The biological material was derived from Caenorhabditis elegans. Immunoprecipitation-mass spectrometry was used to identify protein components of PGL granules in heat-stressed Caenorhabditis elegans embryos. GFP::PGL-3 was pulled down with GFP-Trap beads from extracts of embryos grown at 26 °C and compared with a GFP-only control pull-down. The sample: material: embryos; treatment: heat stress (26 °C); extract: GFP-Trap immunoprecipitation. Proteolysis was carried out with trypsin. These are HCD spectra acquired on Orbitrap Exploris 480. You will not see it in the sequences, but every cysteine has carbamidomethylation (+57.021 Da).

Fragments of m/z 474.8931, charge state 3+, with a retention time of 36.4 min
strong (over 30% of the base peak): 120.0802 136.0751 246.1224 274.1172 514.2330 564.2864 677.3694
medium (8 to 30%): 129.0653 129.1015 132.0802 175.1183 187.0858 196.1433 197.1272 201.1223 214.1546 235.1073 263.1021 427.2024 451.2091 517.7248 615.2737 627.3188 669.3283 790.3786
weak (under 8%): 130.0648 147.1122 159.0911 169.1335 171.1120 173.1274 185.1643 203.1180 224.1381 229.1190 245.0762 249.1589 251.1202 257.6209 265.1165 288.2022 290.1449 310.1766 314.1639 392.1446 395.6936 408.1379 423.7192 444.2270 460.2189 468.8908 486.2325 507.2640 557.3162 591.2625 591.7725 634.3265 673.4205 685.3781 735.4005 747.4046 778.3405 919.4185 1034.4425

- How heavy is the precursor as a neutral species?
  1421.657 Da; that is (m/z − 1.00728) times 3.

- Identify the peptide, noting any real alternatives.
  QIFDEYLSHDR
Match confidence: confident
Also possible: none

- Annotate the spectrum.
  {"175.1183": "y1", "290.1449": "y2", "427.2024": "y3", "514.2330": "y4", "257.6209": "y4^2", "627.3188": "y5", "314.1639": "y5^2", "790.3786": "y6", "395.6936": "y6^2", "919.4185": "y7", "460.2189": "y7^2", "1034.4425": "y8", "517.7248": "y8^2", "591.2625": "y9^2", "451.2091": "y7-18^2", "224.1381": "b2-18", "486.2325": "b4-18", "615.2737": "b5-18", "778.3405": "b6-18", "214.1546": "a2", "468.8908": "prec-18^3", "392.1446": "internal-FDE", "408.1379": "internal-DEY", "120.0802": "imm. F", "136.0751": "imm. Y"}

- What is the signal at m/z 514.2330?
  The peak at m/z 514.2330 is the ion y4, which here means the last 4 residues (SHDR), charge 1+.

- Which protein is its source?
  Probable exosome complex exonuclease RRP44 (dis-3, Q17632), residues 231 to 241.